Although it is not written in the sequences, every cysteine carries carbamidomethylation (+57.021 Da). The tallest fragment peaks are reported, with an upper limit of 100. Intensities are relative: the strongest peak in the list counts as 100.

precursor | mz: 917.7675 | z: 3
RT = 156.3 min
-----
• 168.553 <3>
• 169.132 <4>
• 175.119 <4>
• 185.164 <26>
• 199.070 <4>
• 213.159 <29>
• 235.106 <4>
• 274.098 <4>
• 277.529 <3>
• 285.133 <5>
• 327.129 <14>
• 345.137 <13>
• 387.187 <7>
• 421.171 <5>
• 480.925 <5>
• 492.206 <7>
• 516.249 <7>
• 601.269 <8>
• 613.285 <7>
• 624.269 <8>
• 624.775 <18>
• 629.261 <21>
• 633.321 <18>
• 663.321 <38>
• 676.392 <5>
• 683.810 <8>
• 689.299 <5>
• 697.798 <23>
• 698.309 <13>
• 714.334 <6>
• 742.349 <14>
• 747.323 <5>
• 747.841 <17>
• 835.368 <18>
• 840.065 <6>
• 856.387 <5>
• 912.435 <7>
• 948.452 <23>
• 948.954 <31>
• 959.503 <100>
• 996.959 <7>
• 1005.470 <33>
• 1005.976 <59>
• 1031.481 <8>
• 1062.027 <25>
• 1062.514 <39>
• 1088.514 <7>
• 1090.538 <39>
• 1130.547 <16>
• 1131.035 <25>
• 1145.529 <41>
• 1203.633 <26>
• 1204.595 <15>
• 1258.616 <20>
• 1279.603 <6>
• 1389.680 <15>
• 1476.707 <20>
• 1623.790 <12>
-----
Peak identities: none
Best hit: no peptide assigned
Precursor neutral mass: 2750.281 Da

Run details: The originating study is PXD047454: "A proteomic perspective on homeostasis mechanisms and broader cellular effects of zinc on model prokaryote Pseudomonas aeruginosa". The biological source of the sample is Pseudomonas aeruginosa PAO1. The sample: material: cells; medium: M9 minimal medium; time: 16 h (mid-log phase). Digestion enzyme: trypsin. Acquired on Q Exactive.